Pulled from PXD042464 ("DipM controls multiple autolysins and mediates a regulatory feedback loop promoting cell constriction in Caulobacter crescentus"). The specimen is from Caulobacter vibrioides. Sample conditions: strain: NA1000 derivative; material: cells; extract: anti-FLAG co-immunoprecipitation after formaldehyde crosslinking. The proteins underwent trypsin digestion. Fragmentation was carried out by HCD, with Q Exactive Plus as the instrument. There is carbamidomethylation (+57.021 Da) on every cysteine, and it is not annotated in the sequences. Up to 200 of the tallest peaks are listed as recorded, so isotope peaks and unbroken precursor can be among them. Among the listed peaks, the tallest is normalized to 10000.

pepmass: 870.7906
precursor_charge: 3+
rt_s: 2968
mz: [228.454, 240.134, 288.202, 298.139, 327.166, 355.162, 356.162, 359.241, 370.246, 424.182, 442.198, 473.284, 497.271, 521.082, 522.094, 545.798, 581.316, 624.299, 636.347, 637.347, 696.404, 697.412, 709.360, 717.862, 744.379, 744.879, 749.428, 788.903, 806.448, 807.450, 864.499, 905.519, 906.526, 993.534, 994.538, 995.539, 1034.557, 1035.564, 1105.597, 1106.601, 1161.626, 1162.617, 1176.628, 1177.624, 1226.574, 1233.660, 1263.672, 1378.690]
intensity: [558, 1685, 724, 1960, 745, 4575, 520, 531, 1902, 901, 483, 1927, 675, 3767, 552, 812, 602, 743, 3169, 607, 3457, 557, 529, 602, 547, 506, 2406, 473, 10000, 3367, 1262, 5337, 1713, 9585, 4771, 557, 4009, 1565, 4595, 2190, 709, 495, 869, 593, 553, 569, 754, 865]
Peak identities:
b3-NH3	240.134
y2	288.202
internal PAE	298.139
internal PTGA	327.166
internal PAAD	355.162
internal PAAD+i	356.162
y3	359.241
b4	370.246
y4	473.284
b11(2+)	497.271
b12(2+)	545.798
b13(2+)	581.316
y5	636.347
y5+i	637.347
b8	696.404
b8+i	697.412
b16-NH3(2+)	709.360
b16(2+)	717.862
b17-H2O(2+)	744.379
b17-H2O(2+)+i	744.879
y6	749.428
b18(2+)	788.903
y7	806.448
y7+i	807.450
b10	864.499
y8	905.519
y8+i	906.526
b11	993.534
b11+i	994.538
b11+2i	995.539
y9	1034.557
y9+i	1035.564
y10	1105.597
y10+i	1106.601
b13	1161.626
y11	1176.628
y11+i	1177.624
y12	1263.672
y13	1378.690
Proposed peptides:
- KGALPTGAPAEPAADSAAEVGLYNALR [0.99]
Modified residues: none; Calculated mass: 2609.3449 Da; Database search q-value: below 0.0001; From protein: Glycine--tRNA ligase beta subunit (glyS, A0A0H3C804); Taxon: Caulobacter vibrioides; Precursor neutral mass: 2609.350 Da; Order not shown by the fragments: K1-L4, P5-A8, P9-A10, L26-R27